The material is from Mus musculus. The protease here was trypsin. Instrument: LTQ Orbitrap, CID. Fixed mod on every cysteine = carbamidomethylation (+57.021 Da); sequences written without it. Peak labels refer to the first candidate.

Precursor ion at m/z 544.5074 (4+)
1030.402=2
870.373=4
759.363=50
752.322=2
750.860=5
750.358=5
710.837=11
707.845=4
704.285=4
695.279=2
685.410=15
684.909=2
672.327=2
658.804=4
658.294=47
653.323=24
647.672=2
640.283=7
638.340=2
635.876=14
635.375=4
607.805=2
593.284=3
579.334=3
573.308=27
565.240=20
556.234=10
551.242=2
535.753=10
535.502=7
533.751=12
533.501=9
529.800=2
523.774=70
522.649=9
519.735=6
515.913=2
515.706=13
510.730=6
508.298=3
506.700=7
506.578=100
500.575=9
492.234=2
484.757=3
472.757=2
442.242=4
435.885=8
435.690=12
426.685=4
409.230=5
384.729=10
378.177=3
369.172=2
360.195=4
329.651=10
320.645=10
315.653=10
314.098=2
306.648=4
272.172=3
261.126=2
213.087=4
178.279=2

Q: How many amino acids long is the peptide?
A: 18 amino acid residues.

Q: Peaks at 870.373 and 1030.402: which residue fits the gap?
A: The gap is 160.029, which matches cysteine (C) with carbamidomethylation, residue mass 160.031.

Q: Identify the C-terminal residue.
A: Residue: arginine (R).

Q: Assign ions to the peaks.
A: int(PN(+0.98)) at 213.087 | y2 at 272.172 | b6-H2O++ at 320.645 | b6++ at 329.651 | b7-H2O++ at 369.172 | b7++ at 378.177 | y6++ at 384.729 | y3 at 409.230 | b8-H2O++ at 426.685 | b8++ at 435.690 | y10+++ at 435.885 | y7++ at 442.242 | y12+++ at 506.578 | b9-H2O++ at 506.700 | y4 at 508.298 | b9++ at 515.706 | y8++ at 523.774 | b10-H2O++ at 556.234 | b10++ at 565.240 | y9++ at 573.308 | y5-NH3 at 638.340 | b6-H2O at 640.283 | y10++ at 653.323 | b6 at 658.294 | b12-H2O++ at 695.279 | b12++ at 704.285 | y11++ at 710.837 | y12-H2O++ at 750.358 | y12-H2O++ isotope at 750.860 | y12++ at 759.363 | b8 at 870.373 | b9 at 1030.402

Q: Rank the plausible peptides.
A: ANHSFTPN(+0.98)CVYDLFVHPR
Confidence: 99%
Next best: none

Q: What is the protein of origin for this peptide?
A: Histone-lysine N-methyltransferase SETD7 (Setd7, Q8VHL1), residues 295 to 312.

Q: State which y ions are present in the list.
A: y2, y3, y4, y6, y7, y8, y9, y10, y11 and y12.

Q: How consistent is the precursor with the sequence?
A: The theoretical value, m/z 544.5074, yields a relative error of +0.1 ppm.